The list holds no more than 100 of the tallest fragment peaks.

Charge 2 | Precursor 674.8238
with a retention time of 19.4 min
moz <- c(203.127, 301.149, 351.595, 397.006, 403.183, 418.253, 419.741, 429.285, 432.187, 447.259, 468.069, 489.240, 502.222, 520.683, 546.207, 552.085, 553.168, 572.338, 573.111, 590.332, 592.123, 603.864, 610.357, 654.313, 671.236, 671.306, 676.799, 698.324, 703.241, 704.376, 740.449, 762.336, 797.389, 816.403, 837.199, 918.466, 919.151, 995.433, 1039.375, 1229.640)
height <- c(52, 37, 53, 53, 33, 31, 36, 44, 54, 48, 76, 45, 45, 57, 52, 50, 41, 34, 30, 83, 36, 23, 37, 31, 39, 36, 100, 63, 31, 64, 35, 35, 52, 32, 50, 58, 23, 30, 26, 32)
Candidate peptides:
- SDDLDVNPM[Oxidation]KAK: highly likely, 90%
Elemental formula: C55H93N15O22S
Monoisotopic mass: 1347.6340 Da
Share of listed intensity explained: 17%
Cleavages seen: 4 of 11
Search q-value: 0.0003
Organism: Caulobacter vibrioides
Observed mass: 1347.633 Da
Assignments: 590.332 = y5; 704.376 = y6; 918.466 = y8; 546.207 = b5; 429.285 = y4-CH4SO

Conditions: This one is from Caulobacter vibrioides NA1000. The sample: strain: NA1000; material: whole cells. Proteins were subjected to digestion with trypsin. Acquired on timsTOF Pro.